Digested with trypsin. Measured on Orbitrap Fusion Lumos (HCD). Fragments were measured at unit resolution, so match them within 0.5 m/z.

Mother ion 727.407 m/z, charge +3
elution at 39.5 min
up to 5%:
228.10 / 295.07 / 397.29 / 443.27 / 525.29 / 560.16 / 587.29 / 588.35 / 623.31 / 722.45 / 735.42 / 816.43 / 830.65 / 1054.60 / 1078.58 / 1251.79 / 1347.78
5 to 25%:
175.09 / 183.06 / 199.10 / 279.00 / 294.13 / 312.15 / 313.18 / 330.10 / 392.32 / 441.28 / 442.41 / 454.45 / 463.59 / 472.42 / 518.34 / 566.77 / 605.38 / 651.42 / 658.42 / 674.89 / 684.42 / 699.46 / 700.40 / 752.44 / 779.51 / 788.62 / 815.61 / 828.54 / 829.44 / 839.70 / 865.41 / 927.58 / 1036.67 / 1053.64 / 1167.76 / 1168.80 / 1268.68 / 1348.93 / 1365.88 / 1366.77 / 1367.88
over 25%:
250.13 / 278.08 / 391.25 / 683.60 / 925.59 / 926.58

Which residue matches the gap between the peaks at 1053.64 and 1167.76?
They sit 114.12 apart, and that matches asparagine (N) (residue mass 114.04).

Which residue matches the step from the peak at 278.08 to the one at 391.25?
Spacing 113.17 -> leucine or isoleucine (L/I), residue mass 113.08.

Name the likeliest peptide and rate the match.
NYILTPLPTNQPENIALIR [confident, 99%]

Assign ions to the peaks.
925.59,y8+
683.60,y12++
926.58,y8+ isotope
391.25,b3+
250.13,a2+
278.08,b2+
788.62,y14++
1053.64,y9+
605.38,b5+
1366.77,y12+ isotope
699.46,y6+
1365.88,y12+
472.42,y4+
463.59,y8++
1167.76,y10+
392.32,b3+ isotope
828.54,y7+
518.34,y9-H2O++
700.40,y6+ isotope
1168.80,y10+ isotope
175.09,y1+
1268.68,y11+
1036.67,y9-NH3+
779.51,y14-H2O++
815.61,b7+
1054.60,y9+ isotope
587.29,b5-H2O+
1347.78,y12-H2O+

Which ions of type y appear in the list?
y1, y4, y6, y7, y8, y9, y10, y11, y12 and y14.

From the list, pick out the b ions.
b2, b3, b5 and b7.